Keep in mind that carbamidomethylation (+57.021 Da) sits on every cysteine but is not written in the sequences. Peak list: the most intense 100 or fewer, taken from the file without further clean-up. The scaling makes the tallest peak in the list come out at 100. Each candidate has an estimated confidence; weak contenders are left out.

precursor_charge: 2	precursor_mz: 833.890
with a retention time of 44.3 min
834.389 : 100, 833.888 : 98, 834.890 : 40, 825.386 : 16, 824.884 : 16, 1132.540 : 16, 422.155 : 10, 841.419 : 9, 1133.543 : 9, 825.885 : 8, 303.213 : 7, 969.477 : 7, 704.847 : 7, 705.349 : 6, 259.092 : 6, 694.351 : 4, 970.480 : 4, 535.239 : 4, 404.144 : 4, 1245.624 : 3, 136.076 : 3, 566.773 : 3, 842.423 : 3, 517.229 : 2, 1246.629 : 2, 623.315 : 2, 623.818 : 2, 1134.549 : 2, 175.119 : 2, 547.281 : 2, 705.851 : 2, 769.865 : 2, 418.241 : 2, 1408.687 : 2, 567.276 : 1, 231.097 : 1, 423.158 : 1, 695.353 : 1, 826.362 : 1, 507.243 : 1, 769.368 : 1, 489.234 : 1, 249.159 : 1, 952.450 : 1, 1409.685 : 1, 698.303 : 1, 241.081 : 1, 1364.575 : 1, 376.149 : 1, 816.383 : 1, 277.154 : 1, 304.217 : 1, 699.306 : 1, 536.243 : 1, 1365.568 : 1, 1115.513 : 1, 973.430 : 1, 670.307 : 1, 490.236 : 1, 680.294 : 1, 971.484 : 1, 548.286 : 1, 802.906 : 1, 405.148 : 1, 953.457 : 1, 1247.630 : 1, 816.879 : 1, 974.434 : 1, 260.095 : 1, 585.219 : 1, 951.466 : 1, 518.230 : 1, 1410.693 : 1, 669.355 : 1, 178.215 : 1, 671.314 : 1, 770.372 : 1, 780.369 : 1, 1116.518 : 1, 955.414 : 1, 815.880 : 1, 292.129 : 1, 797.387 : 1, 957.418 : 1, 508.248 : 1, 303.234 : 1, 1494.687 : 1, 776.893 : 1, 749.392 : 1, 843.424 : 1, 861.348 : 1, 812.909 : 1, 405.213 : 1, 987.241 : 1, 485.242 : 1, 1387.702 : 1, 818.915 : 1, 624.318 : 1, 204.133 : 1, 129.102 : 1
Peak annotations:
175.119 y1+ +R
303.213 y2+ +K
418.241 y3+ +D
547.281 y4+ +E
694.351 y5+ +F
841.419 y6+ +F
969.477 y7+ +Q
485.242 y7++
1132.540 y8+ +Y
566.773 y8++
1245.624 y9+ +I
623.315 y9++
1408.687 y10+ +Y
704.847 y10++
769.368 y11++ +E
259.092 b2+ +EE
422.155 b3+ +Y
535.239 b4+ +I
698.303 b5+ +Y
826.362 b6+ +Q
973.430 b7+ +F
1364.575 b10+ +FED
951.466 y7-H2O+
952.450 y7-NH3+
1115.513 y8-NH3+
241.081 b2-H2O+
404.144 b3-H2O+
517.229 b4-H2O+
680.294 b5-H2O+
955.414 b7-H2O+
231.097 a2+
507.243 a4+
670.307 a5+
824.884 p-H2O++
833.888 p++
249.159 int(YI-CO)
277.154 int(YI)
292.129 int(YQ)
405.213 int(IYQ)
136.076 imm(Y)
260.095 b2+ M+1
304.217 y2+ M+1
405.148 b3-H2O+ M+1
423.158 b3+ M+1
508.248 a4+ M+1
518.230 b4-H2O+ M+1
536.243 b4+ M+1
548.286 y4+ M+1
567.276 y8++ M+1
623.818 y9++ M+1
624.318 y9++ M+2
671.314 a5+ M+1
695.353 y5+ M+1
699.306 b5+ M+1
705.349 y10++ M+1
705.851 y10++ M+2
769.865 y11++ M+1
770.372 y11++ M+2
825.386 p-H2O++ M+1
825.885 p-H2O++ M+2
834.389 p++ M+1
834.890 p++ M+2
842.423 y6+ M+1
843.424 y6+ M+2
953.457 y7-NH3+ M+1
970.480 y7+ M+1
971.484 y7+ M+2
974.434 b7+ M+1
1116.518 y8-NH3+ M+1
1133.543 y8+ M+1
1134.549 y8+ M+2
1246.629 y9+ M+1
1247.630 y9+ M+2
1365.568 b10+ M+1
1409.685 y10+ M+1
1410.693 y10+ M+2
Peptide call: EEYIYQFFEDKR
ID confidence: 99%
Modifications: none | Theoretical neutral mass: 1665.7675 Da | Matched intensity: 97% | Backbone bonds with an ion: 11 of 11 | Neutral mass: 1665.765 Da | Stretches of unproven order: none

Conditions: Sample conditions: run type: standard. Ions fragmented via HCD. The sample consists of synthetic peptides.